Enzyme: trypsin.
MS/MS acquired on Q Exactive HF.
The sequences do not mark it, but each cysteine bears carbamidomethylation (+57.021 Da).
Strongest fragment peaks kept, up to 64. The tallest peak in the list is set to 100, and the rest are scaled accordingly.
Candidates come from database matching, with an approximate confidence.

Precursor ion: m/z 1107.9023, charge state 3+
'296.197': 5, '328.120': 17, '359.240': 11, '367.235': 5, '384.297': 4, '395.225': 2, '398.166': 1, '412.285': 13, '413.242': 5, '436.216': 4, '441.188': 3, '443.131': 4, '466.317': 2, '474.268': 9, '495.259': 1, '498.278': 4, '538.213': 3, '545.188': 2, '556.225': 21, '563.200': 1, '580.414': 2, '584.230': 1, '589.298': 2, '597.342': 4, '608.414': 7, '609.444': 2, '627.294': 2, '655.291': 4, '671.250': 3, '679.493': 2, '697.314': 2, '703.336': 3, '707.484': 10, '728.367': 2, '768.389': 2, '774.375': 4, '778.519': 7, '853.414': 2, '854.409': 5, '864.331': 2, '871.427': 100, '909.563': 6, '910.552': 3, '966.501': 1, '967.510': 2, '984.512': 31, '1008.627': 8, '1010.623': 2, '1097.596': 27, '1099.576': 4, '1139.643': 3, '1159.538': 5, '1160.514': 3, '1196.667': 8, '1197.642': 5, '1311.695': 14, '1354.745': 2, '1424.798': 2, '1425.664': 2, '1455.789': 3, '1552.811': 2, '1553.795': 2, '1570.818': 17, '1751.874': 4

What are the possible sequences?
KLGIPVVAM(ox)VDTNTDPDDIDVIIPANDDAIR
Estimated confidence: firm

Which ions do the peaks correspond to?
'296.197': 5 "b6-NH3 2+", '328.120': 17 "none", '359.240': 11 "y3", '367.235': 5 "int(GIPV)", '384.297': 4 "none", '395.225': 2 "none", '398.166': 1 "int(PAND)", '412.285': 13 "none", '413.242': 5 "none", '436.216': 4 "y8 2+", '441.188': 3 "none", '443.131': 4 "none", '466.317': 2 "none", '474.268': 9 "y4", '495.259': 1 "none", '498.278': 4 "none", '538.213': 3 "none", '545.188': 2 "none", '556.225': 21 "int(PDDID)", '563.200': 1 "none", '580.414': 2 "none", '584.230': 1 "int(PANDDA)", '589.298': 2 "y5", '597.342': 4 "none", '608.414': 7 "b6", '609.444': 2 "none", '627.294': 2 "none", '655.291': 4 "int(PDDIDV)", '671.250': 3 "none", '679.493': 2 "none", '697.314': 2 "none", '703.336': 3 "y6", '707.484': 10 "b7", '728.367': 2 "none", '768.389': 2 "none", '774.375': 4 "y7", '778.519': 7 "b8", '853.414': 2 "y8-H2O", '854.409': 5 "y8-NH3", '864.331': 2 "none", '871.427': 100 "y8", '909.563': 6 "none", '910.552': 3 "none", '966.501': 1 "y9-H2O", '967.510': 2 "none", '984.512': 31 "y9", '1008.627': 8 "none", '1010.623': 2 "none", '1097.596': 27 "y10", '1099.576': 4 "none", '1139.643': 3 "b11", '1159.538': 5 "none", '1160.514': 3 "none", '1196.667': 8 "y11", '1197.642': 5 "none", '1311.695': 14 "y12", '1354.745': 2 "b13", '1424.798': 2 "none", '1425.664': 2 "none", '1455.789': 3 "b14", '1552.811': 2 "b15-H2O", '1553.795': 2 "b15-NH3", '1570.818': 17 "b15", '1751.874': 4 "y16"

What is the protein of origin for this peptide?
Small ribosomal subunit protein uS2 (rpsB, Q97N56), residues 178 to 208.

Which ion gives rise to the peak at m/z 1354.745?
The m/z 1354.745 peak is b13, meaning the first 13 residues (KLGIPVVAMVDTN), charge 1+.